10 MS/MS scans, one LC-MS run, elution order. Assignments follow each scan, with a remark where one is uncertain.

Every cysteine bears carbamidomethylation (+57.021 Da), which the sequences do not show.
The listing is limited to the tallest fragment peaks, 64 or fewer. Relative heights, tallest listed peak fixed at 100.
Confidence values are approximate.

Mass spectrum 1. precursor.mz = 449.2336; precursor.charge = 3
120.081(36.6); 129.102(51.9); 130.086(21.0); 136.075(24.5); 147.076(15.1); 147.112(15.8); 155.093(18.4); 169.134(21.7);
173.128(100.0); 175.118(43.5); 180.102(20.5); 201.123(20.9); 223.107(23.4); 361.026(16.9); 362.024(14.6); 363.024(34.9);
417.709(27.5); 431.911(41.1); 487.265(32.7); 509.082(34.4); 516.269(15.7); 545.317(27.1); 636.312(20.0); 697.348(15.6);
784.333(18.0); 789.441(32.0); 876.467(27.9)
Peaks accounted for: -
Leading candidate: unidentified

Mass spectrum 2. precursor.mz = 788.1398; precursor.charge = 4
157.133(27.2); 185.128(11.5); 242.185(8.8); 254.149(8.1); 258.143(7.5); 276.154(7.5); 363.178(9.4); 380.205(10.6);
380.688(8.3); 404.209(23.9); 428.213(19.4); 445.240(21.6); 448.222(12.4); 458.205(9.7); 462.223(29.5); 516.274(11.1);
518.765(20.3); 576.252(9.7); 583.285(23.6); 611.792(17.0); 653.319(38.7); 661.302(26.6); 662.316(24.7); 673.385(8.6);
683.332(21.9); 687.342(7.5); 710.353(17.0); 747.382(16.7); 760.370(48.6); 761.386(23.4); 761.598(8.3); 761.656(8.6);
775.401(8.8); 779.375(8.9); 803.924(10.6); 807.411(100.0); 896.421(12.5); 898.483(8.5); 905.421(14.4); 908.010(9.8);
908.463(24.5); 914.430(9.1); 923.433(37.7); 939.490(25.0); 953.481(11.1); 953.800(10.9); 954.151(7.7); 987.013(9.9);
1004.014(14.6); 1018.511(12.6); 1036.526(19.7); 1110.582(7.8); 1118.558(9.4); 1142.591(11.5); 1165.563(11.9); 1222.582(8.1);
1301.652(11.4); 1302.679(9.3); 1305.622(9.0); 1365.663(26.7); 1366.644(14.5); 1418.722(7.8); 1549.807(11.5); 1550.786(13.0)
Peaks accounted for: -
Leading candidate: unassigned

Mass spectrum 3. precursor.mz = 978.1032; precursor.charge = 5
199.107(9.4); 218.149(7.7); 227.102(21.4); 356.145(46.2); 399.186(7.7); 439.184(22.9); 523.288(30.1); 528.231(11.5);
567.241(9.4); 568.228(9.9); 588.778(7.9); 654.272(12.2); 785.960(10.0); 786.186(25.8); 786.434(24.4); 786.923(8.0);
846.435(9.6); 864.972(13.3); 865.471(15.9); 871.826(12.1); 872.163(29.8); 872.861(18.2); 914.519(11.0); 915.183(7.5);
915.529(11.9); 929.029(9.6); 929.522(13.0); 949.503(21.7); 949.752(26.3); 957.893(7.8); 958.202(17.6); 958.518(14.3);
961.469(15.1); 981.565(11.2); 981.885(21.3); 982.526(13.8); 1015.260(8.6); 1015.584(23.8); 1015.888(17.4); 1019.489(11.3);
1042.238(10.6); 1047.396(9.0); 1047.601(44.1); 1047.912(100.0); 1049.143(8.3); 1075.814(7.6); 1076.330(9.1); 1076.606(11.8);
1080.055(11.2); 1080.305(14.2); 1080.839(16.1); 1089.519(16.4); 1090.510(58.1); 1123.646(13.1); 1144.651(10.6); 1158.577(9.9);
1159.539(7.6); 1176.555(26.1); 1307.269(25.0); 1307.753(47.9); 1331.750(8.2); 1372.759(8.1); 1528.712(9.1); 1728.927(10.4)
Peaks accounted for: -
Leading candidate: none found

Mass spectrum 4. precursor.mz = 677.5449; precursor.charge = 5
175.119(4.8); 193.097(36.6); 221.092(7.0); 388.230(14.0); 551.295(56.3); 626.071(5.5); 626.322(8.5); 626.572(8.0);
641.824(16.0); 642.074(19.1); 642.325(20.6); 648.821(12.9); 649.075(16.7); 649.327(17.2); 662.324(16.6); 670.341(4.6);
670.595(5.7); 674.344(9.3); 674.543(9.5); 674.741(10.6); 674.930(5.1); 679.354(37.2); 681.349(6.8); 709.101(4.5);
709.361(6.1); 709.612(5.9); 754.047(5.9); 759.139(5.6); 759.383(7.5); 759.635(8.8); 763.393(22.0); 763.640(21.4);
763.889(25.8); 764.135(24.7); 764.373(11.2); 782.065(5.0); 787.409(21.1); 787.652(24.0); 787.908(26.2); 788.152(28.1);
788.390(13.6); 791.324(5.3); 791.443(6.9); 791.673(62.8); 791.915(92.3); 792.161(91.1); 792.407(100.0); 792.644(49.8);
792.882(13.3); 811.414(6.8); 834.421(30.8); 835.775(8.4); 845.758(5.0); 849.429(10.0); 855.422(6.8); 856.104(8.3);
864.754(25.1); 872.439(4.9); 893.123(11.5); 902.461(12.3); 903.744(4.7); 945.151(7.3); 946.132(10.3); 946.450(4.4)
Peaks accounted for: -
Leading candidate: unidentified

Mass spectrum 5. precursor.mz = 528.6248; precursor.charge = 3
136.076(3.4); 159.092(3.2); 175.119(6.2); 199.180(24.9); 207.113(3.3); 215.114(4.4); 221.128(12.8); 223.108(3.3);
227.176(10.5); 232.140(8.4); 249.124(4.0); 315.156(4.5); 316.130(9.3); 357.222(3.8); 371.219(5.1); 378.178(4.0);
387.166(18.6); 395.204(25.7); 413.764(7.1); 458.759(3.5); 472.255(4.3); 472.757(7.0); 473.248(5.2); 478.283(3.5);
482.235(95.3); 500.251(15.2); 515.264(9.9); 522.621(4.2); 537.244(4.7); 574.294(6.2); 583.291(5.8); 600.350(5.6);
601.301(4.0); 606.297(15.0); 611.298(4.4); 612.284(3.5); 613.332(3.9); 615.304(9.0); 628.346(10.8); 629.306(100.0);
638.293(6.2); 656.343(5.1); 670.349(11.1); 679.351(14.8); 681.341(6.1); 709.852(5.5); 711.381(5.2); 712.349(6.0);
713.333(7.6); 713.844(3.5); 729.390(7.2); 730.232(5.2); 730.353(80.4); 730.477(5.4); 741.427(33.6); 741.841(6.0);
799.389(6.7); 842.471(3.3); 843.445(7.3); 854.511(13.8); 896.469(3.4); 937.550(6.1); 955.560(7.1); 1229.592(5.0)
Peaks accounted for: -
Leading candidate: none found

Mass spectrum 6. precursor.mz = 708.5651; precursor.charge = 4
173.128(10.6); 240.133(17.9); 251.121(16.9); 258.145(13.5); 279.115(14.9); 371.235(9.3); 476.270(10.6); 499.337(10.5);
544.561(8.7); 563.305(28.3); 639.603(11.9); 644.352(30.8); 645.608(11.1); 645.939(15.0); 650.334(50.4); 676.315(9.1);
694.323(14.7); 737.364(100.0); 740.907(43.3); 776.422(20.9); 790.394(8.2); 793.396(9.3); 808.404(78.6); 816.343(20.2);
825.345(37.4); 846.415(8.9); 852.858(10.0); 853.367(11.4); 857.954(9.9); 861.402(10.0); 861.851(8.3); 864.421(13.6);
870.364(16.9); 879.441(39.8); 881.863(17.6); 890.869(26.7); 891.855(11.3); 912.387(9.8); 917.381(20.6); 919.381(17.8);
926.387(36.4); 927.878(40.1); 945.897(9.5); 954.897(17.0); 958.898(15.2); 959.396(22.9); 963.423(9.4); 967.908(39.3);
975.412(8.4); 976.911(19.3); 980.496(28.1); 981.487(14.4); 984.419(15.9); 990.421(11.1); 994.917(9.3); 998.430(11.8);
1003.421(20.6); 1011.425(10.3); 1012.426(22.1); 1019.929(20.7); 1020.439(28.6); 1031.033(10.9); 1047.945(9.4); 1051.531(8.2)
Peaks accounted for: -
Leading candidate: no reliable match

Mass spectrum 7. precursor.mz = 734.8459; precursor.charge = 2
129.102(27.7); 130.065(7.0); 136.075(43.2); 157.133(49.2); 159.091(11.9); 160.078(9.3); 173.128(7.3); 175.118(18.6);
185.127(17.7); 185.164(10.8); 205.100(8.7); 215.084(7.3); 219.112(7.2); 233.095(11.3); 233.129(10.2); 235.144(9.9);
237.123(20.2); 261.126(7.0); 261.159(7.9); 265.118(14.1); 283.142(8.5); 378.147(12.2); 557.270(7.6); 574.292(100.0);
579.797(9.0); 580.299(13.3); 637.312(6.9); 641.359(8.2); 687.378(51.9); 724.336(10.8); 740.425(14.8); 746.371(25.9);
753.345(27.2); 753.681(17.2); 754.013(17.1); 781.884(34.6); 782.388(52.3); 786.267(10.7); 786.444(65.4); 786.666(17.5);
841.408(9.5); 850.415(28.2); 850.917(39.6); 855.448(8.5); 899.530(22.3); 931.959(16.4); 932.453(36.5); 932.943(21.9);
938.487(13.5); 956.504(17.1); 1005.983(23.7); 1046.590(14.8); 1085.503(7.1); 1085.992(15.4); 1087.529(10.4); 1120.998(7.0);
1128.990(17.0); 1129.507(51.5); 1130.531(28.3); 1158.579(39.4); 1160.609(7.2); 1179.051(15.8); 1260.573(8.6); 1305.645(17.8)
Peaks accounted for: -
Leading candidate: no confident match

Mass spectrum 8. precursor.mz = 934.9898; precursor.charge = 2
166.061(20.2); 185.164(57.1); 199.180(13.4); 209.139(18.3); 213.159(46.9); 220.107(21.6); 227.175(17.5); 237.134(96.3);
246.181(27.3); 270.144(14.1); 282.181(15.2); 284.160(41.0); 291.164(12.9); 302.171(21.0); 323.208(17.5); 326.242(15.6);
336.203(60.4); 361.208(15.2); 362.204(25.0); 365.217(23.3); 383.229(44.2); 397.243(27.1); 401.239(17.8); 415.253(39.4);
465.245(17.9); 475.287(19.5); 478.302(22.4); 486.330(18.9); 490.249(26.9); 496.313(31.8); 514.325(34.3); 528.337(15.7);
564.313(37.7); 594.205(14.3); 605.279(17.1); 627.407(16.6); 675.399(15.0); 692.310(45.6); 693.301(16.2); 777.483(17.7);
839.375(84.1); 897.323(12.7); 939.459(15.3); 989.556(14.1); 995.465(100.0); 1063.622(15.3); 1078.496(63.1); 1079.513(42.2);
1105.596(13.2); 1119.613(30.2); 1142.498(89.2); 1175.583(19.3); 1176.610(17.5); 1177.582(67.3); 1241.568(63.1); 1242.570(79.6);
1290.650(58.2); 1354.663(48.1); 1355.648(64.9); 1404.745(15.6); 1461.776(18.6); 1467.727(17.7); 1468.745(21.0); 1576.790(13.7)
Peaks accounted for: -
Leading candidate: not identified
Several fragments fit a peptide of similar m/z: LVSTLLVM[Oxidation]GVFSDEDVK [z=2] - b(2) 213.159, y(2) 246.181, y(3) 361.208, b(4) 401.239, y(4) 490.249, b(5) 514.325, y(5) 605.279, b(6) 627.407, y(6) 692.310, y(7) 839.375, y(9) 995.465, y(10) 1142.498, y(11) 1241.568, y(12) 1354.663

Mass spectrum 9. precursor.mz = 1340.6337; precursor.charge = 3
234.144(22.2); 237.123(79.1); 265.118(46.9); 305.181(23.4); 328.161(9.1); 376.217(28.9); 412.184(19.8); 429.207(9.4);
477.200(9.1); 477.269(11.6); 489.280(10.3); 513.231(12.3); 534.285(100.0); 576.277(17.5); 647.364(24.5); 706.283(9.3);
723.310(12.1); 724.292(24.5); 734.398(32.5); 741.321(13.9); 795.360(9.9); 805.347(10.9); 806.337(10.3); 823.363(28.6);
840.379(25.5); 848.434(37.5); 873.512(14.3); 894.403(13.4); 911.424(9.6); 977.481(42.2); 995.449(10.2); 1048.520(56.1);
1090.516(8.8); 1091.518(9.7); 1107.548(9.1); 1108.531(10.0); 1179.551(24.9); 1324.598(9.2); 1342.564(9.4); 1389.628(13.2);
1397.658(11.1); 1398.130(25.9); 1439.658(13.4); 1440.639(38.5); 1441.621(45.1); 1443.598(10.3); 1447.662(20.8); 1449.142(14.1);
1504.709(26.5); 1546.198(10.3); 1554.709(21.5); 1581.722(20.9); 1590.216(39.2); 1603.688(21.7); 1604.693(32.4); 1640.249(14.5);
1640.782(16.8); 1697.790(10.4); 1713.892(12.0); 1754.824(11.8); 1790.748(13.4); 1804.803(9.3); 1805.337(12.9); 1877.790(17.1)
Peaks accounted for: -
Leading candidate: unknown

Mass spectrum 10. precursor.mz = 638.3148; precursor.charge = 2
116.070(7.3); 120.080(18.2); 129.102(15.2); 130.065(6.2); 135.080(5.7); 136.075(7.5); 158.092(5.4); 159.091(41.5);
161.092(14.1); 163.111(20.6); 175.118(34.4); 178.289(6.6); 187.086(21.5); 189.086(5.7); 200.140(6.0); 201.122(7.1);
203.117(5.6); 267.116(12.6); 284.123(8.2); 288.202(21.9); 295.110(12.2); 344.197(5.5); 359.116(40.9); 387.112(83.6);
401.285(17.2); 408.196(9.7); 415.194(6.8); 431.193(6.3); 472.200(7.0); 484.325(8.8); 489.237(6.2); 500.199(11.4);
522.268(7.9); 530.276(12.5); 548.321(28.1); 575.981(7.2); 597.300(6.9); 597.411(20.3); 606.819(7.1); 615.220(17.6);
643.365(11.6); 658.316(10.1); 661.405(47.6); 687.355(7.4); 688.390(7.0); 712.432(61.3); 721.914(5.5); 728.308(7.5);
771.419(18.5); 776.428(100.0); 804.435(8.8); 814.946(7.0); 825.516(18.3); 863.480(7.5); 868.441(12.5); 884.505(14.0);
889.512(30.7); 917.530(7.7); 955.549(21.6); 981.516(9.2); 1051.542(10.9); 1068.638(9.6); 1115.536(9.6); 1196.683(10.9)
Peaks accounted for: -
Leading candidate: no reliable match

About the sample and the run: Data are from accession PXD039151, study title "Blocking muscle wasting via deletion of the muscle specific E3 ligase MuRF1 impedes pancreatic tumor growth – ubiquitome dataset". Taxonomy: Mus musculus. The study asks whether the muscle-specific E3 ubiquitin ligase MuRF1 is required for muscle wasting caused by pancreatic cancer. Wild-type and MuRF1 knockout mice received orthotopic KPC pancreatic tumor cells or saline (sham), and tibialis anterior muscles were collected over tumor progression. This dataset covers the ubiquitinome, measured on pooled muscle samples per group. Sample details: material: tibialis anterior muscle (pooled); extract: diGly (K-ε-GG) ubiquitin remnant peptide enrichment. The digesting enzyme was trypsin. Recorded with HCD fragmentation (instrument: Orbitrap Fusion Lumos).